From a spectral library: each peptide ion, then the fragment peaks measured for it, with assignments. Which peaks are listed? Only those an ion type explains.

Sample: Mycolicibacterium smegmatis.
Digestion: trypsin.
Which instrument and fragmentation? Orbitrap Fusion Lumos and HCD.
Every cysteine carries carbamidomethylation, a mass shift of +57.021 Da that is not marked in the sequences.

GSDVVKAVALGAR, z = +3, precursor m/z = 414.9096
117.065,146 a2
145.060,161 b2
175.118,374 y1
187.107,196 int(DV-CO)
215.102,208 int(DV)
228.169,173 int(VK)
242.076,198 b3-H2O
242.150,81 int(AVA)
246.156,75 y2
260.087,101 b3
303.176,999 y3
331.160,96 a4
359.156,96 b4
370.243,123 int(KAVA)
393.251,195 y8++
487.297,595 y5
549.835,56 y11++
586.365,296 y6
639.344,58 b7-H2O
657.351,120 b7
657.402,689 y7
756.422,63 b8
785.495,209 y8
Reliability: near certain, 99%